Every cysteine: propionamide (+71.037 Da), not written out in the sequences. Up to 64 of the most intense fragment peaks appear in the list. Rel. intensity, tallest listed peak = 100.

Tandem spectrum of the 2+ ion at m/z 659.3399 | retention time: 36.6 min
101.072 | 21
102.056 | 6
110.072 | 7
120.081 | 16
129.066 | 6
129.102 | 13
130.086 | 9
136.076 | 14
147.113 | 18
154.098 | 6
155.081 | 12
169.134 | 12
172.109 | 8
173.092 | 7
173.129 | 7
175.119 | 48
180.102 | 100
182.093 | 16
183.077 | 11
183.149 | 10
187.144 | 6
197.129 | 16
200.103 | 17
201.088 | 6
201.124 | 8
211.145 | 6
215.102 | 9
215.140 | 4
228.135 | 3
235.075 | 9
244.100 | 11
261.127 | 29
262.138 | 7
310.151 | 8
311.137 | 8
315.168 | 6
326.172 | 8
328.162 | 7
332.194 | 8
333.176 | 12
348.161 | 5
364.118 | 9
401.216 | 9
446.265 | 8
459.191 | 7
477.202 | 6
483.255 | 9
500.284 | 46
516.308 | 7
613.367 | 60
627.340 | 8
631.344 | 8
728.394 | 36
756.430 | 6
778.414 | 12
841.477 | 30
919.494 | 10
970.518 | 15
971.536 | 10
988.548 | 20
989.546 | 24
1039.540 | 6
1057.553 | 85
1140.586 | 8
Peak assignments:
immonium E	102.056
y1	175.119
b2-CH4SO	197.129
b2	261.127
DIP internal	326.172
b3	348.161
M[+15.9949]SE internal	364.118
b4-H2O	459.191
b4	477.202
y4-NH3	483.255
y4	500.284
y5	613.367
prec-CH4SO²⁺	627.340
y6	728.394
y7	841.477
y8	970.518
y9-H2O	1039.540
y9	1057.553
y10-CH4SO	1140.586
Peptide matches:
  IM[+15.9949]SEIDIPLDR - 50%
  IM[+15.9949]SEIDLPLDR - 50%
Measured neutral mass: 1316.665 Da

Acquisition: The protease here was trypsin. Source instrument: Q Exactive.